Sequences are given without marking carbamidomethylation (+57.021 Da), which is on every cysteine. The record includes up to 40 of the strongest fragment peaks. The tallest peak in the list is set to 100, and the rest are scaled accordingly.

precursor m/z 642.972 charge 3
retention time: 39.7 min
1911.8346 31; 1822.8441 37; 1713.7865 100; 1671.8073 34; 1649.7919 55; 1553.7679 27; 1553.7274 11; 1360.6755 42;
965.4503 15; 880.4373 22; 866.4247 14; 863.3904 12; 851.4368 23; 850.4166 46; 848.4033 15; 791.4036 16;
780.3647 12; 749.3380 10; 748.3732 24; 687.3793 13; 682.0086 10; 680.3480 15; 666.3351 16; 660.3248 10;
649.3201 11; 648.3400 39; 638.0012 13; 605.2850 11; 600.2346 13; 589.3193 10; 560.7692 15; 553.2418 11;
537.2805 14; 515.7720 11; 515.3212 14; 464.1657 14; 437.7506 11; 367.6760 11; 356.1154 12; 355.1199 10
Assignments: 355.1199 [int CGH]; 680.3480 [y13^2]; 848.4033 [y16-18^2]; 965.4503 [y9]; 1553.7679 [y15]; 1649.7919 [y16-64]; 1713.7865 [y16]
Peptide matches:
1) NVCGHPPVTDGM[Oxidation]DTLGLK: uncertain, 60%
Precursor neutral mass: 1925.894 Da

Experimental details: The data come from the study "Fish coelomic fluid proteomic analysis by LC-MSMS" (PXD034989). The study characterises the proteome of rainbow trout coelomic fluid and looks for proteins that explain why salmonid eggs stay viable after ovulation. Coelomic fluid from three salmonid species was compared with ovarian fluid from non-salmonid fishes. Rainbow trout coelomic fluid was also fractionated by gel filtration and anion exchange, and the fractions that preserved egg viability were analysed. The protease used was trypsin. Note that the instrument was timsTOF Pro.